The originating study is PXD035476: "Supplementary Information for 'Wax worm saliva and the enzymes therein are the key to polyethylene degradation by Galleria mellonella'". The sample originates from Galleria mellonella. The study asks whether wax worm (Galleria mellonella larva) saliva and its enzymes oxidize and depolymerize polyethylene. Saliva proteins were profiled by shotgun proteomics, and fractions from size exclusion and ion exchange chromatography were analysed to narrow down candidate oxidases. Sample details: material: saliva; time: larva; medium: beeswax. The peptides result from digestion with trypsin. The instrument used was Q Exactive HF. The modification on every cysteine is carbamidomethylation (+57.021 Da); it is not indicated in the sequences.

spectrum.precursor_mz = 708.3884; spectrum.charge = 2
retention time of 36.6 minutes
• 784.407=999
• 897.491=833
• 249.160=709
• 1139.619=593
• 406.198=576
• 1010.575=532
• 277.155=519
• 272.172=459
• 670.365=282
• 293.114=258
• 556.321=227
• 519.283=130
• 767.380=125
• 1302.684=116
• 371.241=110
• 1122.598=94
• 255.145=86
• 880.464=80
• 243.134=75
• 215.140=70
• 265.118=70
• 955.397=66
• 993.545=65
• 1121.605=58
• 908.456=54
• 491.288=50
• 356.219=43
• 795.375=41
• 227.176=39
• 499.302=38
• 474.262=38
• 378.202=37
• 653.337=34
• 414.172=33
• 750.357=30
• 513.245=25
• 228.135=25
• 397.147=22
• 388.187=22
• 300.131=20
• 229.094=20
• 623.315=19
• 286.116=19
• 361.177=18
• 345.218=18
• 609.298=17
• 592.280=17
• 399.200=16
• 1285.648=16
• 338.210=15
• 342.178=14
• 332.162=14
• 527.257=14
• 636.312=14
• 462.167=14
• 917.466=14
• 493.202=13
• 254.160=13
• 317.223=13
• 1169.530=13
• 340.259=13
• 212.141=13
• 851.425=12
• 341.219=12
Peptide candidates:
1. IYELLNNGQVPR 99%
Calculated mass: 1414.7569 Da
Precursor mass error: +3.8 ppm
Explained intensity: 94%
Bonds covered: 10 of 11
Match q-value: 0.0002
Protein match: Arylphorin-like (LOC113516215, A0ABM3N0F0)
Order not shown by the fragments: P11-R12
What each peak is:
mz,ion
784.407,y7
897.491,y8
249.160,a2
1139.619,y10
406.198,b3
1010.575,y9
277.155,b2
272.172,y2
670.365,y6
293.114,internal-YE
556.321,y5
519.283,b4
767.380,y7-NH3
1302.684,y11
371.241,y3
1122.598,y10-NH3
255.145,y2-NH3
880.464,y8-NH3
243.134,internal-EL
215.140,internal-EL-CO
265.118,internal-YE-CO
993.545,y9-NH3
1121.605,y10-H2O
491.288,a4
356.219,internal-ELL
227.176,internal-LL
499.302,y4
378.202,a3
653.337,y6-NH3
414.172,internal-NNGQ
228.135,internal-LN
388.187,b3-H2O
300.131,internal-NGQ
229.094,internal-NN
286.116,internal-NNG
399.200,internal-LNNG
1285.648,y11-NH3
338.210,internal-ELL-H2O
342.178,internal-LNN
917.466,b8
254.160,y2-H2O
341.219,internal-LLN